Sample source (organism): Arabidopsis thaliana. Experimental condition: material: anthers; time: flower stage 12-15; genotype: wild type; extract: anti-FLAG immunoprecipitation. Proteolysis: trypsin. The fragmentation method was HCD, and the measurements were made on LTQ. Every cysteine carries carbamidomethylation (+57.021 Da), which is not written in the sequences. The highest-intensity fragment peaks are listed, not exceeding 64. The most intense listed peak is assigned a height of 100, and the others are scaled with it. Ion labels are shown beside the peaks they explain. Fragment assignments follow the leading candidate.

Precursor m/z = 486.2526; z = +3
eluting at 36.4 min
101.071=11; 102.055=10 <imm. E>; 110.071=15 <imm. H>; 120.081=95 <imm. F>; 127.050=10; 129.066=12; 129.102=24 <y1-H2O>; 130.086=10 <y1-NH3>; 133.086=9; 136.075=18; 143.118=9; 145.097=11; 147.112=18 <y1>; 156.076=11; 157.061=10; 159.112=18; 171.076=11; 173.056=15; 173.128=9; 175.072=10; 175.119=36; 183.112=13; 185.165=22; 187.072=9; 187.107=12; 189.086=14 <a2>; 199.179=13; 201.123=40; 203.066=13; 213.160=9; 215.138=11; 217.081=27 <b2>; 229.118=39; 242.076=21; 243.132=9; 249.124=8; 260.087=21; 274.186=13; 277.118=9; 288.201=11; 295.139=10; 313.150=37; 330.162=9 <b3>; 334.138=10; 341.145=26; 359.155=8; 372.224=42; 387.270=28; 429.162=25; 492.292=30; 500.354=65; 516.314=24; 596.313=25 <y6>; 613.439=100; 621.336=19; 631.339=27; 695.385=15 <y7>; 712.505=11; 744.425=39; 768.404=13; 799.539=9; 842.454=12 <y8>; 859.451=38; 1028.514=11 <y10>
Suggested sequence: TDLVGEFVGHTGPK (99%)
PTMs: none
Error: +0.1 ppm
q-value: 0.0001
Order not fixed by the main ion series: T1-D2, G5-E6, G9-P13